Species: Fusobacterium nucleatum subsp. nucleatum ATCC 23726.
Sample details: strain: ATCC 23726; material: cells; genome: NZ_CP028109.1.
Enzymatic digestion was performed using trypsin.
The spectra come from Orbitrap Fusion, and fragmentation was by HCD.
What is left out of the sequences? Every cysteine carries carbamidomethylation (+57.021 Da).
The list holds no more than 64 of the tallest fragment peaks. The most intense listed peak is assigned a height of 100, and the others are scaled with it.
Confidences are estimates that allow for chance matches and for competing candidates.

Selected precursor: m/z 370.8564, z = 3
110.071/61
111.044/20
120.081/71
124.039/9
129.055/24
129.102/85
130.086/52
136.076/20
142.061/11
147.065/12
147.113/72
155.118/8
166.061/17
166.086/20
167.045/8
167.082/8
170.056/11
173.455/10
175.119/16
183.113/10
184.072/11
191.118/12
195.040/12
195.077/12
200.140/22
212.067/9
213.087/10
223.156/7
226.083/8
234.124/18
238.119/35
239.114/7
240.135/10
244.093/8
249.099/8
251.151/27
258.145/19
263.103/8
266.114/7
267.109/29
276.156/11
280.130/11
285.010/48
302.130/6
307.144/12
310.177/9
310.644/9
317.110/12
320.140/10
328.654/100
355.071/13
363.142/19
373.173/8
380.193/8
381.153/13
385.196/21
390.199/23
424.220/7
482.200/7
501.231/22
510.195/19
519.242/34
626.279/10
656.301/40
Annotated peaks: 110.071 -> Imm-H, 129.102 -> y1-18, 130.086 -> y1-17, 147.113 -> y1, 212.067 -> b2-17, 258.145 -> y2-18, 276.156 -> y2, 320.140 -> y5-17^2+, 328.654 -> y5^2+, 363.142 -> internal HEN-18, 373.173 -> y3-17, 380.193 -> internal IHE, 381.153 -> internal HEN, 385.196 -> y6^2+, 390.199 -> y3, 501.231 -> y4-18, 510.195 -> internal HENE, 519.242 -> y4, 656.301 -> y5
Best candidate: NNIIHENEK (99%)
Mods: none
Chemical formula: C46H75N15O17
Calculated mass: 1109.5465 Da
Backbone bonds with an ion: 6 of 8
From protein: Glucose-1-phosphate adenylyltransferase, GlgD subunit (glgD, D5RDM0)
Species: Fusobacterium nucleatum
Precursor neutral mass: 1109.547 Da